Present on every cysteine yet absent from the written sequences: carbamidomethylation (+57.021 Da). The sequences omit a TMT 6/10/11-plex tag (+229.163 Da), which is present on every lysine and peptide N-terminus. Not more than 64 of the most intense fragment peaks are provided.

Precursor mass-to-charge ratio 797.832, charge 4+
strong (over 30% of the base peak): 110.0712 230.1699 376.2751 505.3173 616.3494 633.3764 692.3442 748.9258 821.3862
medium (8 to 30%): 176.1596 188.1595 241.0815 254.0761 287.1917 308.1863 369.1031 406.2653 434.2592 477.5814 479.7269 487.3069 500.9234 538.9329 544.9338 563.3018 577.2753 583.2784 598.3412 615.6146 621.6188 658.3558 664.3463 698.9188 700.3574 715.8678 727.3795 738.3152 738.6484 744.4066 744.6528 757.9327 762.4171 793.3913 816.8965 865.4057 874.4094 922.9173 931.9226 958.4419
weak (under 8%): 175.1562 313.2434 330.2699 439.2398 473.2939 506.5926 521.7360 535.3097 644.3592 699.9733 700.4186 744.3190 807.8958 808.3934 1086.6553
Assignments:
mz,ion
376.2751,y1
505.3173,y2
633.3764,y3
762.4171,y4
287.1917,b1
434.2592,b2
563.3018,b3
692.3442,b4
821.3862,b5
958.4419,b6
479.7269,b6²⁺
658.3558,b7²⁺
439.2398,b7³⁺
715.8678,b8²⁺
477.5814,b8³⁺
506.5926,b9³⁺
816.8965,b10²⁺
544.9338,b10³⁺
874.4094,b11²⁺
583.2784,b11³⁺
931.9226,b12²⁺
621.6188,b12³⁺
487.3069,y2-H2O
616.3494,y3-NH3
308.1863,y3-H2O²⁺
744.4066,y4-H2O
807.8958,b10-H2O²⁺
865.4057,b11-H2O²⁺
922.9173,b12-H2O²⁺
406.2653,a2
535.3097,a3
664.3463,a4
793.3913,a5
473.2939,internal KD
110.0712,immonium H
230.1699,tag ion
808.3934,b10-H2O²⁺ iso1
Rank 1: GFEEEHKDSDDDS(+79.97)S(+79.97)DDEQEK (prob. 0.65); else GFEEEHKDS(+79.97)DDDS(+79.97)SDDEQEK (prob. 0.15); else GFEEEHKDS(+79.97)DDDSS(+79.97)DDEQEK (prob. 0.15)
Positional isomers that this scan does not fully resolve.
From protein: Splicing factor 3B subunit 2 (SF3B2, Q13435); Species: Homo sapiens

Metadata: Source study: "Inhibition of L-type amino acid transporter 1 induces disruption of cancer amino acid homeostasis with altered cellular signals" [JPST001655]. The sample was prepared from Homo sapiens. Recorded for this sample: material: biliary tract cancer cells; strain: KKU-100; time: 30 min; extract: Fe(III)-IMAC phosphopeptide enrichment. Digest: trypsin. The mass spectrometer was Q Exactive.